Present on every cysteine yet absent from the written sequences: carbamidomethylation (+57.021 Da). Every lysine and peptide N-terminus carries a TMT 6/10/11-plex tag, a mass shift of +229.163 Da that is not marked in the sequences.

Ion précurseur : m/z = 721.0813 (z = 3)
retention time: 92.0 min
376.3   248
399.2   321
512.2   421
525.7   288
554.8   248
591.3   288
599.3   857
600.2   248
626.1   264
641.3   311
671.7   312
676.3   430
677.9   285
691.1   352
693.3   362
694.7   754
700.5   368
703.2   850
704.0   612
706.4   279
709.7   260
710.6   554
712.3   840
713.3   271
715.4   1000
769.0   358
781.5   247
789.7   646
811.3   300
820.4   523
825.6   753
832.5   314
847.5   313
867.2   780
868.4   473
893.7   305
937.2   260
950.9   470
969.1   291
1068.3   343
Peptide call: QQLPN[Deamidated]GSLLIQNILHSR
Certainty: 85%
Also possible: -
Calculated monoisotopic mass: 2160.2218 Da
Error: +0.1 ppm
Backbone bonds with an ion: 8 of 16
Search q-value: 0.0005
Protein match: Netrin receptor DCC (Dcc, P70211)
Protein positions: 90-106
Organism: Mus musculus
Observed mass: 2160.222 Da
Residues the ladder does not order: Q1-L3, P4-N5, G6-L9, I10-Q11, S16-R17
Peak annotations: y3+ at 399.2 | y4+ at 512.2 | b8-H2O++ at 525.7 | b9++ at 591.3 | b3+ at 599.3 | b3+ iso1 at 600.2 | y12++ at 676.3 | b11++ at 712.3 | p-H2O+++ at 715.4 | b12++ at 769.0 | b5+ at 811.3 | b13++ at 825.6 | b15++ at 950.9

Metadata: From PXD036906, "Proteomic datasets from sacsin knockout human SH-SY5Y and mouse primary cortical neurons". The sample was taken from Mus musculus. Digestion was done with trypsin. Fragmentation type: CID. MS2 resolution: low (0.5 m/z tolerance).